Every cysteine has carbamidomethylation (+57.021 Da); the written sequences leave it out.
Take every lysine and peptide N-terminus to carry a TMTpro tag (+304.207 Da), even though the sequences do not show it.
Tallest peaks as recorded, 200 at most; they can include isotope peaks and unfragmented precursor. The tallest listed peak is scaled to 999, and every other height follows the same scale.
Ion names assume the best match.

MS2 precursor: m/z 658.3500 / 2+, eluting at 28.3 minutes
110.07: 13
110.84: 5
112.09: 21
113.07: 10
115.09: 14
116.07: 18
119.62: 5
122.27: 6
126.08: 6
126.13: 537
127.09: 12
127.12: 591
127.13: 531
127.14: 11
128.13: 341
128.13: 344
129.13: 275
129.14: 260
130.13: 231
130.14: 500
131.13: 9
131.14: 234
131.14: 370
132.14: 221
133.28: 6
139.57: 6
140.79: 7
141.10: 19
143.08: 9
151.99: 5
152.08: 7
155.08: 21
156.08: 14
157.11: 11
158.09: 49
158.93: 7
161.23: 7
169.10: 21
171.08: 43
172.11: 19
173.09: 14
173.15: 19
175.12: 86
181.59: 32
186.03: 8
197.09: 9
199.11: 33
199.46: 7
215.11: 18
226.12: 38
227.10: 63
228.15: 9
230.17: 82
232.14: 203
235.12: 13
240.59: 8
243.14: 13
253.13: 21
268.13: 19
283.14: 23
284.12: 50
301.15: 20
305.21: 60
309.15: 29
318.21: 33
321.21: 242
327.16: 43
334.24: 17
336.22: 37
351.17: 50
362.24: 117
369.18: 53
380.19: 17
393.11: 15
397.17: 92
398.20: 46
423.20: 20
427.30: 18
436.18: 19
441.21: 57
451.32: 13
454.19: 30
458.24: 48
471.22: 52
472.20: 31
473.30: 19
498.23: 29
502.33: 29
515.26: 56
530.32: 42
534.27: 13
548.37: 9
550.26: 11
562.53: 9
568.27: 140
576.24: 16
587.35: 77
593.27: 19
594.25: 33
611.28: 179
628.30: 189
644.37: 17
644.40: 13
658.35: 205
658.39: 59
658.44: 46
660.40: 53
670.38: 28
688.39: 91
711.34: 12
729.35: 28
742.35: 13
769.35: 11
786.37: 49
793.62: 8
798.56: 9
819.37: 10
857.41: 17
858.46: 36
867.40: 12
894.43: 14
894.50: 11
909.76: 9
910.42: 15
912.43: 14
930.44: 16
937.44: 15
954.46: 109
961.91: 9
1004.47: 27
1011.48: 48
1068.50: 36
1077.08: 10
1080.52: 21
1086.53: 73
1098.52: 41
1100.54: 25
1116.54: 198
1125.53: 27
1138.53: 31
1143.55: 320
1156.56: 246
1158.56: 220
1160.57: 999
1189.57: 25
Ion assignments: immonium R-NH3 112.09; tag reporter 126.13; tag reporter 127.12; tag reporter 127.13; tag reporter 127.14; tag reporter 128.13; tag reporter 128.13; tag reporter 129.13; tag reporter 129.14; tag reporter 130.13; tag reporter 130.14; tag reporter 131.13; tag reporter 131.14; tag reporter 131.14; tag reporter 132.14; y1-H2O+ 157.11; y1-NH3+ 158.09; y1+ 175.12; y2-NH3+ 215.11; internal-PAG 226.12; y2+ 232.14; internal-P(+15.99)GP 268.13; internal-GPE 284.12; tag ion 305.21; internal-PAGT 327.16; a1+ 334.24; b1+ 362.24; internal-TP(+15.99)GP 369.18; internal-P(+15.99)GPE 397.17; y4-NH3+ 441.21; internal-P(+15.99)GPEG 454.19; y4+ 458.24; y5-NH3+ 498.23; a3+ 502.33; y5+ 515.26; b3+ 530.32; b4+ 587.35; y6-NH3+ 611.28; y6+ 628.30; precursor++ 658.35; a5+ 660.40; b5-H2O+ 670.38; b5+ 688.39; y7-H2O+ 711.34; y7+ 729.35; y8-NH3+ 769.35; y8+ 786.37; y9+ 857.41; b7+ 858.46; y10-NH3+ 937.44; y10+ 954.46
Interpretation: GPAGTP(+15.99)GPEGR
Chance of being right: 0.90
Close rivals: none
Intensity explained: 62% | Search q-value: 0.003 | Source protein: Collagen alpha-2(XI) chain (Col11a2, Q64739) | Protein positions: 1321-1331 | Taxon: Mus musculus | Residues whose order the peaks leave open: P8-E9

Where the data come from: The sample comes from Mus musculus. Experimental condition: material: chondrocytes; extract: total protein (unenriched); fraction: 04. The enzyme used for digestion was trypsin. Measurements were performed with Orbitrap Fusion Lumos as the instrument.